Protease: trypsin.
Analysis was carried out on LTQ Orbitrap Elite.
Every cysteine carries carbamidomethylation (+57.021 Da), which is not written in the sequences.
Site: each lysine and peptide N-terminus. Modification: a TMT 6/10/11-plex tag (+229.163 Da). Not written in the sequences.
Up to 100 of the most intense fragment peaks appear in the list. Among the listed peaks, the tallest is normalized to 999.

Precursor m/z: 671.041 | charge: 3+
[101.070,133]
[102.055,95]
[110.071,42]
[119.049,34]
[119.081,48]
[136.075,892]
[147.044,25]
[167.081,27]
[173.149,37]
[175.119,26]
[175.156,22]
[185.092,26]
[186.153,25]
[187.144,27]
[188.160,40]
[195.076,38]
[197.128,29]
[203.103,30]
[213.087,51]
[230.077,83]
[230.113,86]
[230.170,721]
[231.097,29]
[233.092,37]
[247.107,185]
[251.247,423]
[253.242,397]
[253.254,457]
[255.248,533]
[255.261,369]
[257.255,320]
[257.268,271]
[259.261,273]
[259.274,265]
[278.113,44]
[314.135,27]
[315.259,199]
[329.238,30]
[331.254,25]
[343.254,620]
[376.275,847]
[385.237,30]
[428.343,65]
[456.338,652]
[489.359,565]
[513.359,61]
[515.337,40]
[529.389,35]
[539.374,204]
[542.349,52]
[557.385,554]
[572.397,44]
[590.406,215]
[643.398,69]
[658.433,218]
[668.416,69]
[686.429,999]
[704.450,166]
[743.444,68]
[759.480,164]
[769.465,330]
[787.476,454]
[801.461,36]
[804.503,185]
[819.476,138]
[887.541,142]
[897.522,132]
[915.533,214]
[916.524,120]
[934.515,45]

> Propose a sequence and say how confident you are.
LITETQYNDNTLK, near certain

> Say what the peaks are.
376.28 [y1 +K]; 489.36 [y2 +L]; 590.41 [y3 +T]; 704.45 [y4 +N]; 819.48 [y5 +D]; 343.25 [b1 +L]; 456.34 [b2 +I]; 557.39 [b3 +T]; 686.43 [b4 +E]; 787.48 [b5 +T]; 915.53 [b6 +Q]; 572.40 [y3-H2O]; 801.46 [y5-H2O]; 539.37 [b3-H2O]; 668.42 [b4-H2O]; 769.47 [b5-H2O]; 897.52 [b6-H2O]; 315.26 [a1]; 428.34 [a2]; 529.39 [a3]; 658.43 [a4]; 759.48 [a5]; 887.54 [a6]; 203.10 [TE-CO internal]; 213.09 [TE-H2O internal]; 230.08 [ND internal]; 230.11 [TQ internal]; 231.10 [TE internal]; 278.11 [YN internal]; 101.07 [Imm-Q]; 102.06 [Imm-E]; 136.08 [Imm-Y]; 230.17 [tag ion]

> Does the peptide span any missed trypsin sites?
It has none.

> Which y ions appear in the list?
y1, y2, y3, y4 and y5.

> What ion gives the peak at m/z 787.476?
m/z 787.476 is due to b5, that is, the first 5 residues (LITET), charge 1+.